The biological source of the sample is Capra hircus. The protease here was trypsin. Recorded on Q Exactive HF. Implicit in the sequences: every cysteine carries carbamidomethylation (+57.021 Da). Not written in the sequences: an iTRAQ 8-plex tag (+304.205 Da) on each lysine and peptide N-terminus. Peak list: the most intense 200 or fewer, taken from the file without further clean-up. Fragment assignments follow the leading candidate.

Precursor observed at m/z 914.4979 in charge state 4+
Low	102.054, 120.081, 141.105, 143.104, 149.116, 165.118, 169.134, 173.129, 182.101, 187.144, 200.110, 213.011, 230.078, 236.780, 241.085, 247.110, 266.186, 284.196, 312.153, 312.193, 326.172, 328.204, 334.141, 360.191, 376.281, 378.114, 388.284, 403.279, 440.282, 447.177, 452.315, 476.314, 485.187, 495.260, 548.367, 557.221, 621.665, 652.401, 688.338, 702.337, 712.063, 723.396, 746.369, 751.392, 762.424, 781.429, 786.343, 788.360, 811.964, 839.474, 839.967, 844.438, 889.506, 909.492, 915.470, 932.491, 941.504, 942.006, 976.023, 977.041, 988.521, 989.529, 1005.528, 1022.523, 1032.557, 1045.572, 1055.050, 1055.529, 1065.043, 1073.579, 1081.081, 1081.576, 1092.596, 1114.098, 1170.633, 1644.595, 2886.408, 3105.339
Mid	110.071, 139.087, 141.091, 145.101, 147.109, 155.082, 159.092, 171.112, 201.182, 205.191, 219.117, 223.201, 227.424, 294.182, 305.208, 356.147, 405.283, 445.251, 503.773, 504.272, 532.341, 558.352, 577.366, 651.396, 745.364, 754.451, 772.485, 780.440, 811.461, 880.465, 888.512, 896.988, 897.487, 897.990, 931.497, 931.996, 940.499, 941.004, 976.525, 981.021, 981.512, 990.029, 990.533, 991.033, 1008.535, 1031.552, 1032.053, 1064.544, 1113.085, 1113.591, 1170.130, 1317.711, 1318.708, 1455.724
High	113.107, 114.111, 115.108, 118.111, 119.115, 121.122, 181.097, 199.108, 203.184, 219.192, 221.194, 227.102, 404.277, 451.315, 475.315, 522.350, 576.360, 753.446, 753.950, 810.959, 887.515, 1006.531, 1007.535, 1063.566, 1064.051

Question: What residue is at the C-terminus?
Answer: Lysine, K.

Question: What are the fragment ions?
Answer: 102.054 is Imm-E | 113.107 is reporter ion | 114.111 is reporter ion | 115.108 is reporter ion | 118.111 is reporter ion | 119.115 is reporter ion | 121.122 is reporter ion | 159.092 is Imm-W | 171.112 is TP-CO internal | 181.097 is TP-H2O internal | 182.101 is TP-H2O internal+i | 199.108 is TP internal | 200.110 is TP internal+i | 219.117 is VM[Oxidation]-CO internal | 227.102 is PE internal | 247.110 is VM[Oxidation] internal | 305.208 is tag ion | 312.153 is PVD internal | 334.141 is SVM[Oxidation] internal | 356.147 is PEE internal | 360.191 is M[Oxidation]VL internal | 376.281 is a1 | 404.277 is b1 | 405.283 is b1+i | 451.315 is y1 | 452.315 is y1+i | 475.315 is b2 | 476.314 is b2+i | 485.187 is PEEE internal | 495.260 is y6-NH3^2 | 503.773 is y6^2 | 504.272 is y6^2+i | 522.350 is y2 | 548.367 is a3 | 558.352 is b3-H2O | 576.360 is b3 | 577.366 is b3+i | 651.396 is y3 | 652.401 is y3+i | 753.446 is b8^2 | 753.950 is b8^2+i | 754.451 is b8^2+2i | 762.424 is y4-H2O | 772.485 is b5 | 780.440 is y4 | 810.959 is b9^2 | 811.461 is b9^2+i | 811.964 is b9^2+2i | 839.474 is b10^2 | 887.515 is b6 | 888.512 is b6+i | 896.988 is b11^2 | 897.487 is b11^2+i | 897.990 is b11^2+2i | 909.492 is y5 | 931.497 is b12-H2O^2 | 931.996 is b12-H2O^2+i | 932.491 is b12-H2O^2+2i | 940.499 is b12^2 | 941.004 is b12^2+i | 941.504 is b12^2+2i | 942.006 is b12^2+3i | 981.021 is b13-H2O^2 | 981.512 is b13-NH3^2 | 988.521 is y6-H2O | 989.529 is y15^2 | 990.029 is b13^2 | 990.533 is b13^2+i | 991.033 is b13^2+2i | 1006.531 is y6 | 1007.535 is y6+i | 1008.535 is y6+2i | 1055.050 is b14-NH3^2 | 1063.566 is b14^2 | 1073.579 is b7 | 1113.085 is b15^2 | 1113.591 is b15^2+i | 1114.098 is b15^2+2i | 1317.711 is y9 | 1318.708 is y9+i

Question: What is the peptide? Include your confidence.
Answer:
* VATPVDWKN[Deamidated]GDSVM[Oxidation]VLPTIPEEEAK (high)

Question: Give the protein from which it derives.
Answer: Peroxiredoxin-6 (A0A8C2R608), residues 300 to 324 (shared; other genes: 3).

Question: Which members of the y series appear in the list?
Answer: y1, y2, y3, y4, y5, y6, y9 and y15.

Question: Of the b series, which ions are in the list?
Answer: b1, b2, b3, b5, b6, b7, b8, b9, b10, b11, b12, b13, b14 and b15.